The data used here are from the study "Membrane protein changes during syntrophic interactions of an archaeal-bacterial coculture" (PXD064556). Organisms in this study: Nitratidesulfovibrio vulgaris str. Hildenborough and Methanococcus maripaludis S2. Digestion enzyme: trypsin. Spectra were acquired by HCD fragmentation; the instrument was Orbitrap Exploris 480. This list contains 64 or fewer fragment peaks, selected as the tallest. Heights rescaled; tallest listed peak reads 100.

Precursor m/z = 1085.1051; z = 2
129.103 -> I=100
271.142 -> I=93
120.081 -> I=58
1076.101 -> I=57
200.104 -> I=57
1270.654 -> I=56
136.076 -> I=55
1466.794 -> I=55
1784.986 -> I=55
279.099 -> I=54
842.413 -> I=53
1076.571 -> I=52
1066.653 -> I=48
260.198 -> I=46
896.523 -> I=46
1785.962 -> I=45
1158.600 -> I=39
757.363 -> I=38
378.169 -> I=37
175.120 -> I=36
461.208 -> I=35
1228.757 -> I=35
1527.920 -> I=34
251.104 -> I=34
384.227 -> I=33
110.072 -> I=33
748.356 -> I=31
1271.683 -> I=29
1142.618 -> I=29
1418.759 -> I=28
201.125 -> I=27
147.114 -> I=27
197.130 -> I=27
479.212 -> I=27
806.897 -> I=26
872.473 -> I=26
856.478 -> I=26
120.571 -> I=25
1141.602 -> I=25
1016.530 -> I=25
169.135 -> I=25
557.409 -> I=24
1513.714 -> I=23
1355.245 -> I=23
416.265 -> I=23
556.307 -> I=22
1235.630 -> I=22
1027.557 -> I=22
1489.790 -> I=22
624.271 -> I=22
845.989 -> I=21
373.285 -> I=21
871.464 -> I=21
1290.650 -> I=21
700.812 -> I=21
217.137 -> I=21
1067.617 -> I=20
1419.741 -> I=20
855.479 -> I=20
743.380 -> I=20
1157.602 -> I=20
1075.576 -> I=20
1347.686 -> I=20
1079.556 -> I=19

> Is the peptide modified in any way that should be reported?
No, nothing to report.

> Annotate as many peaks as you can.
ion	m/z
y1+ +K	147.114
y2+ +L	260.198
y3+ +I	373.285
y5+ +AL	557.409
y11+	1228.757
y14+ +GEI	1527.920
y15++ +Y	845.989
y16++ +T	896.523
b2+ +DY	279.099
b3+ +V	378.169
b4+ +T	479.212
b12++	700.812
b13+ +L	1513.714
b13++	757.363
b14++ +V	806.897
b15++ +A	842.413
y1-H2O+	129.103
b4-H2O+	461.208
b5-H2O+	624.271
b13-H2O++	748.356
a2+	251.104
precursor-H2O++	1076.101
precursor-NH3++	1076.571
imm(Y)	136.076

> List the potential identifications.
  DYVTYGEIDKDTLVALILK (90%)

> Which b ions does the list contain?
b2, b3, b4, b12, b13, b14 and b15.

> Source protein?
Large ribosomal subunit protein uL30 (rpl30, Q6LXD2, Methanococcus maripaludis), residues 51 to 69.

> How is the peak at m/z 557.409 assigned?
Peak m/z 557.409 -> y5+: the last 5 residues (ALILK), charge 1+.

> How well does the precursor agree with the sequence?
The m/z calculates to 1085.0881, so the error is +15.7 ppm.